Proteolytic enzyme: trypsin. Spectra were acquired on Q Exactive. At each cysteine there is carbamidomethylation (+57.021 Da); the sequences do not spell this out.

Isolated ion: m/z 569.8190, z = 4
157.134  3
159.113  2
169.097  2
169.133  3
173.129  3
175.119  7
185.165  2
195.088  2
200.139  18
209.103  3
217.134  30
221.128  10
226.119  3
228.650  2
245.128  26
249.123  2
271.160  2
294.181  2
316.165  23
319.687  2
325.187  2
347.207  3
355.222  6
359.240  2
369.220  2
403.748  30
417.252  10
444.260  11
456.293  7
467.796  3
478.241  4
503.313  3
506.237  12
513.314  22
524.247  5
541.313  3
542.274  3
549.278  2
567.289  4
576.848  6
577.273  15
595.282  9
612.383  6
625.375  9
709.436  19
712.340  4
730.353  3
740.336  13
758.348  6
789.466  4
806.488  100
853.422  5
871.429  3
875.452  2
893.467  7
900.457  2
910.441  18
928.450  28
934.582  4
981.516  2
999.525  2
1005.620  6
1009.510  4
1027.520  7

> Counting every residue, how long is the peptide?
22 residues in total.

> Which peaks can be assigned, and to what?
ion	m/z
y1	175.119
y3	359.240
y4	456.293
y4++	228.650
y5	513.314
y6	612.383
y7	709.436
y7++	355.222
y8	806.488
y8++	403.748
y9	934.582
y9++	467.796
y10	1005.620
y10++	503.313
y11++	576.848
y12++	625.375
y12+++	417.252
b5	524.247
b6	595.282
b7	758.348
b8	871.429
b9	928.450
b10	1027.520
y8-NH3	789.466
b5-H2O	506.237
b6-H2O	577.273
b7-H2O	740.336
b8-H2O	853.422
b9-H2O	910.441
b10-H2O	1009.510
a6	567.289
a7	730.353
a9	900.457
a10	999.525
int(PA)	169.097
int(AK)	200.139
int(HA)	209.103
int(PF-CO)	217.134
int(GPA)	226.119
int(PF)	245.128
int(PPV)	294.181
int(PFA)	316.165
int(VGPA)	325.187
int(FAK)	347.207
int(PFAK)	444.260
int(PFAKP)	541.313

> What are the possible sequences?
ETGVHAYLGVPFAKPPVGPALR, 0.99

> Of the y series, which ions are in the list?
y1, y3, y4, y5, y6, y7, y8, y9, y10, y11 and y12.

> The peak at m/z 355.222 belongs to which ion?
The ion at m/z 355.222 is y7++, corresponding to the last 7 residues (PVGPALR), charge 2+.

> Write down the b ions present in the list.
b5, b6, b7, b8, b9 and b10.